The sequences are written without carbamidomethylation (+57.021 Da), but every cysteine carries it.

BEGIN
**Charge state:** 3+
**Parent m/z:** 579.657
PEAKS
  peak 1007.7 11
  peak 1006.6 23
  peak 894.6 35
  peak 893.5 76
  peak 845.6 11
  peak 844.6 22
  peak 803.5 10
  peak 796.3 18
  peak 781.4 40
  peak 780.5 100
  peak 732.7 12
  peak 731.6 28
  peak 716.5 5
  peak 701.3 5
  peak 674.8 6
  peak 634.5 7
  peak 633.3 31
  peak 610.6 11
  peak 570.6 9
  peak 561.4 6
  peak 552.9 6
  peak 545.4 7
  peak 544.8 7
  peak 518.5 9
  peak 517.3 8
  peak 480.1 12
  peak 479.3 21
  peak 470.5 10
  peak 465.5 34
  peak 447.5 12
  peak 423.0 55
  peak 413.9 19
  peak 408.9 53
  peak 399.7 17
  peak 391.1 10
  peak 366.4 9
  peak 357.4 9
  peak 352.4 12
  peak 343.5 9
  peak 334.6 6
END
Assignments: y4 = 518.5, y5 = 633.3, y6 = 780.5, y7 = 893.5, y7²⁺ = 447.5, y8 = 1006.6, b4 = 545.4, b6²⁺ = 366.4, b7 = 844.6, b7²⁺ = 423.0, b8²⁺ = 479.3, b9²⁺ = 552.9, b10²⁺ = 610.6, b13²⁺ = 796.3, b7-H2O²⁺ = 413.9, b8-H2O²⁺ = 470.5, b6 or b12²⁺ = 731.6, y6 13C = 781.4, b7 13C = 845.6, y7 13C = 894.6, y8 13C = 1007.7
Putative IDs:
1. RKPYSVILFDEIEK (0.99)
Mods: none | Formula: C81H129N19O23 | Calculated monoisotopic mass: 1735.9509 Da | Matched intensity: 70% | Backbone bonds with an ion: 7 of 13 | Source protein: ATP-dependent Clp protease ATP-binding subunit ClpC (clpC, Q99W78) | Taxon: Staphylococcus aureus | Precursor neutral mass: 1735.949 Da

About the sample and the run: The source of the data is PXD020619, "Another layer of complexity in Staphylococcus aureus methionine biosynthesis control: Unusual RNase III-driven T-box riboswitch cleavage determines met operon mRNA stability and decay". Sample: Staphylococcus aureus subsp. aureus str. Newman. Conditions of this sample: strain: Newman; material: cells; medium: chemically defined medium without methionine; treatment: methionine addition after methionine deprivation; dose: 10 mM methionine. Protein digestion was performed with trypsin. Low-resolution MS/MS; allow 0.5 m/z on fragment masses.